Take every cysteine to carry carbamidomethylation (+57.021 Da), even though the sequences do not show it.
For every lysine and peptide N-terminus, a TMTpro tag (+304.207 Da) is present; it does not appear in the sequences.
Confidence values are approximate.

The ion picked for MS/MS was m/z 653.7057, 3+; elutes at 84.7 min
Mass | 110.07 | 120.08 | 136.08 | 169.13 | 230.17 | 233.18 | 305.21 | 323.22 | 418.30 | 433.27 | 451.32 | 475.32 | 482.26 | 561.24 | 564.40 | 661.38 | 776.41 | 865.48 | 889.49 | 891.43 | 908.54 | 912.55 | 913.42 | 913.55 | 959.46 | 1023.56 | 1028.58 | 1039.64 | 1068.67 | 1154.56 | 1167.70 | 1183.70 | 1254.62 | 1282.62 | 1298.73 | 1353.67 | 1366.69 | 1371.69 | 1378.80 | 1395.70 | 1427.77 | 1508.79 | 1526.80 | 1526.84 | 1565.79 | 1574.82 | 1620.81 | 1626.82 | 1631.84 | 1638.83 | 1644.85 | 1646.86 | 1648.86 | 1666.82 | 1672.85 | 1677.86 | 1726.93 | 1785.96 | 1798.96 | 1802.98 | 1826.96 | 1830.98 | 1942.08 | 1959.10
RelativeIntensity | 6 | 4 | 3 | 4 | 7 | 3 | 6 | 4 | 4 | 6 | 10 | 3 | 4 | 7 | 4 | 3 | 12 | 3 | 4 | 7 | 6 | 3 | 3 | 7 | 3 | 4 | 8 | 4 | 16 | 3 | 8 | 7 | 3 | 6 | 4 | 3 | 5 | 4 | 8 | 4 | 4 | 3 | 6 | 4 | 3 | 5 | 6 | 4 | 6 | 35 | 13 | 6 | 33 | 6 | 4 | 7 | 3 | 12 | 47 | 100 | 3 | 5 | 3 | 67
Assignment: QVEDDIQQLLK + a sodium ion in place of a proton (+21.982 Da) (site open) 0.40
Precursor neutral mass: 1958.095 Da
Assigned peaks: {"tag ion": 305.21, "b1": 433.27, "y1": 451.32, "y2": 564.40, "b3": 661.38, "b4": 776.41, "b5": 913.42, "b7": 1154.56, "y7": 1183.70, "a8": 1254.62, "b8": 1282.62, "y8": 1298.73, "b9": 1395.70, "y9": 1427.77, "b10": 1508.79, "y10": 1526.84, "precursor": 1959.10}

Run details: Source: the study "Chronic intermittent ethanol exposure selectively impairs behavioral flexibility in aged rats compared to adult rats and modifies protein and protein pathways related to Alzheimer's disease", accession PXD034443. The sample was prepared from Rattus norvegicus. The sample: material: hippocampus; time: young adult (8 weeks old at start); tmt mix: ethanol gavage and water gavage rats; fraction: 21. Cleavage enzyme: trypsin. Measured on Q Exactive HF.